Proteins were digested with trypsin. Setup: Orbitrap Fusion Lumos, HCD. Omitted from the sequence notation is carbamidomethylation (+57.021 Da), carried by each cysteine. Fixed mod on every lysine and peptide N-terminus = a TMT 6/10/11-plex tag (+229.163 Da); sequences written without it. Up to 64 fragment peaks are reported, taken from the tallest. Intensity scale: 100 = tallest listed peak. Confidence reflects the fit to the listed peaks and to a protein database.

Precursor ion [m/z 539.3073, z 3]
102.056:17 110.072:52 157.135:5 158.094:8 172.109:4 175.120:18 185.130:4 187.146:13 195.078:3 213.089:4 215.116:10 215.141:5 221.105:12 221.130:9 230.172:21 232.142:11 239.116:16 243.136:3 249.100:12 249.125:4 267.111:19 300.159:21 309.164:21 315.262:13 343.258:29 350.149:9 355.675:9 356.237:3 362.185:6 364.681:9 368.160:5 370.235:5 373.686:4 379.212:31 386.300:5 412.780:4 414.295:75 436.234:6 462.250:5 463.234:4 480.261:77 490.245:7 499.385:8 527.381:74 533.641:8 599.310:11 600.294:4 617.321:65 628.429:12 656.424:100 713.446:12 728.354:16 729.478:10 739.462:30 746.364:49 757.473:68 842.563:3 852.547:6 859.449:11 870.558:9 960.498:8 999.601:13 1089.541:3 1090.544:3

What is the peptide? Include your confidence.
IALETIEHTFGR
Confidence: secure, 99%

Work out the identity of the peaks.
{"102.056": "imm. E", "110.072": "imm. H", "157.135": "AL-CO internal", "158.094": "y1-NH3", "175.120": "y1", "185.130": "AL internal", "187.146": "TI-CO internal", "215.116": "y2-NH3", "215.141": "TI internal", "221.105": "HT-H2O internal", "221.130": "TF-CO internal", "230.172": "tag ion", "232.142": "y2", "239.116": "HT internal", "243.136": "LE internal", "249.100": "EH-H2O internal", "249.125": "TF internal", "267.111": "EH internal", "300.159": "y5-H2O++", "309.164": "y5++", "315.262": "a1", "343.258": "b1", "350.149": "EHT-H2O internal", "362.185": "y3-NH3", "364.681": "y6-H2O++", "368.160": "EHT internal", "373.686": "y6++", "379.212": "y3", "386.300": "a2", "414.295": "b2", "462.250": "y4-H2O", "463.234": "y4-NH3", "480.261": "y4", "499.385": "a3", "527.381": "b3", "599.310": "y5-H2O", "600.294": "y5-NH3", "617.321": "y5", "628.429": "a4", "656.424": "b4", "728.354": "y6-H2O", "729.478": "a5", "739.462": "b5-H2O", "746.364": "y6", "757.473": "b5", "842.563": "a6", "852.547": "b6-H2O", "859.449": "y7", "870.558": "b6", "960.498": "y8", "999.601": "b7", "1089.541": "y9", "1090.544": "y9 M+1"}

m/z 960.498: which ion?
What appears at m/z 960.498 is y8, namely the last 8 residues (TIEHTFGR), charge 1+.

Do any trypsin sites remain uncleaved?
None.

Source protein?
Swt1-like HEPN domain-containing protein (Dhaf_0639, B8FV58), residues 446 to 457.

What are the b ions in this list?
b1, b2, b3, b4, b5, b6 and b7.